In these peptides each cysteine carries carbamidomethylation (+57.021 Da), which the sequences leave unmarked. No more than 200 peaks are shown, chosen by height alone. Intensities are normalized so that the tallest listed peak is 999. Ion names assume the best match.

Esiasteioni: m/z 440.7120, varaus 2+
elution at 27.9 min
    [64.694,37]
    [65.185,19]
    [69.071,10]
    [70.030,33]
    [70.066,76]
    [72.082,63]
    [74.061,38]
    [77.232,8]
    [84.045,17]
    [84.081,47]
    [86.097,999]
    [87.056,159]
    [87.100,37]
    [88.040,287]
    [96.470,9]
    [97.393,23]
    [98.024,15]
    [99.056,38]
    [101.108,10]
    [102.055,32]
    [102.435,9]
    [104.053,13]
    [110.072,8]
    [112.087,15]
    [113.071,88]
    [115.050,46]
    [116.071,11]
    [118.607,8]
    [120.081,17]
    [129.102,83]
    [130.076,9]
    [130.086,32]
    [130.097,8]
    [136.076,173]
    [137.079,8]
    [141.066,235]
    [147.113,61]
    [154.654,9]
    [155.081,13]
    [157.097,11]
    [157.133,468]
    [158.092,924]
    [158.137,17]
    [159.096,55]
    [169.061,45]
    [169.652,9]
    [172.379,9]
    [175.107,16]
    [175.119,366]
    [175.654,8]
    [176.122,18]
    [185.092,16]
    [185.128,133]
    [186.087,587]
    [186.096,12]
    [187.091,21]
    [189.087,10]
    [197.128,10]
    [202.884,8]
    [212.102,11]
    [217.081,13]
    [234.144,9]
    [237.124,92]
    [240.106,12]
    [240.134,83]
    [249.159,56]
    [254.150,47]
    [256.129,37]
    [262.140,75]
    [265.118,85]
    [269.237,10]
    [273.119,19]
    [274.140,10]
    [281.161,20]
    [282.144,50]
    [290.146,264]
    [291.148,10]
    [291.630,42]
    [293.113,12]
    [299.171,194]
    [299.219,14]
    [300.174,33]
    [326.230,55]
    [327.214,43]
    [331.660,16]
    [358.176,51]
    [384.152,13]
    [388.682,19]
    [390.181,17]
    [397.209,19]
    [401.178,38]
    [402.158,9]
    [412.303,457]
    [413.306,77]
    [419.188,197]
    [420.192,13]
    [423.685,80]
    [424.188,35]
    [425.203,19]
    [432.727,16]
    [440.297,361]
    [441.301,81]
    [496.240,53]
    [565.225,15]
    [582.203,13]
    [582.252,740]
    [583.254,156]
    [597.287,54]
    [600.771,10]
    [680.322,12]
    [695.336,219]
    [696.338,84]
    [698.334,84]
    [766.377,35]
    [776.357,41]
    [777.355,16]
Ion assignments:
84.045: immonium E-H2O
86.097: immonium L/I
87.056: a1
87.100: immonium L/I iso1
88.040: immonium D
102.055: immonium E
112.087: immonium R-NH3
136.076: immonium Y
137.079: immonium Y iso1
157.133: int. AI-CO
158.092: a2
158.137: int. AI-CO iso1
159.096: a2 iso1
169.061: b2-NH3
175.119: y1
176.122: y1 iso1
185.128: int. AI
186.087: b2
187.091: b2 iso1
265.118: int. YE-CO
273.119: y2-NH3
281.161: b3-H2O
282.144: b3-NH3
290.146: y2
291.148: y2 iso1
291.630: y4 2+
293.113: int. YE
299.171: b3
300.174: b3 iso1
401.178: y3-H2O
402.158: y3-NH3
419.188: y3
420.192: y3 iso1
565.225: y4-NH3
582.252: y4
583.254: y4 iso1
695.336: y5
696.338: y5 iso1
766.377: y6
Peptide candidates:
  NAIYEDR (confidence 99%)
Precursor mass error: +0.9 ppm; Intensity explained: 67%; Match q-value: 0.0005; Species: Porites lobata; Peptide ends: one end was not made by the enzyme

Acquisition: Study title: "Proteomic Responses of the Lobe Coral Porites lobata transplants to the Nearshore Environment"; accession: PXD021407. The biological material was derived from Porites lobata. Reciprocal transplant experiment with lobe coral colonies from a polluted nearshore site and a less polluted offshore site, testing whether the populations are locally adapted. Fragments of three colonies per population were back- or cross-transplanted for 30 days (4 origin-by-site treatments) and the coral host proteome was compared. enzyme=trypsin. MS2 spectra: HCD, acquired on Q Exactive.